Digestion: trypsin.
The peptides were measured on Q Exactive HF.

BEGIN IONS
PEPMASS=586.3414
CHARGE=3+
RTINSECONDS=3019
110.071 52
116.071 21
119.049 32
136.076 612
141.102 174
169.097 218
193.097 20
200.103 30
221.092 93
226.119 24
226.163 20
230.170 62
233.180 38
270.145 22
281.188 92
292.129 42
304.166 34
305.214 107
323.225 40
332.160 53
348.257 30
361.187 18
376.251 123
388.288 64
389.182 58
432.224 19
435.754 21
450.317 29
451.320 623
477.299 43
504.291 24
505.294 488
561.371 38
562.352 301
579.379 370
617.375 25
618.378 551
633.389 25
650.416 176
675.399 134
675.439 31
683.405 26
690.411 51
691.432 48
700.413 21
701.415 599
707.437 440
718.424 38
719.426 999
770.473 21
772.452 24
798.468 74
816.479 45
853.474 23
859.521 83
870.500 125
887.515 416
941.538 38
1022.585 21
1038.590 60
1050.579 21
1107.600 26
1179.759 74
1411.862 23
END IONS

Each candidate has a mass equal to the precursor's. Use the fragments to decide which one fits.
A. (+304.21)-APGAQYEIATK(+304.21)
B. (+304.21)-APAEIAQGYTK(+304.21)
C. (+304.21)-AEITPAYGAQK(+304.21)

C. Matched b and y ions stand at 3 for A, 4 for B and 17 for C.

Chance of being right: 0.99
Labelled peaks: 451.320 is y1+, 226.163 is y1++, 579.379 is y2+, 650.416 is y3+, 707.437 is y4+, 870.500 is y5+, 435.754 is y5++, 941.538 is y6+, 1038.590 is y7+, 376.251 is b1+, 505.294 is b2+, 618.378 is b3+, 719.426 is b4+, 816.479 is b5+, 887.515 is b6+, 1050.579 is b7+, 1107.600 is b8+, 561.371 is y2-H2O+, 562.352 is y2-NH3+, 633.389 is y3-NH3+, 690.411 is y4-NH3+, 853.474 is y5-NH3+, 701.415 is b4-H2O+, 798.468 is b5-H2O+, 348.257 is a1+, 477.299 is a2+, 691.432 is a4+, 859.521 is a6+, 1022.585 is a7+, 141.102 is int(PA-CO), 169.097 is int(PA), 193.097 is int(YG-CO), 200.103 is int(AQ), 221.092 is int(YG), 270.145 is int(TPA), 292.129 is int(AYG), 332.160 is int(PAY), 389.182 is int(PAYG), 136.076 is imm. Y, 305.214 is whole tag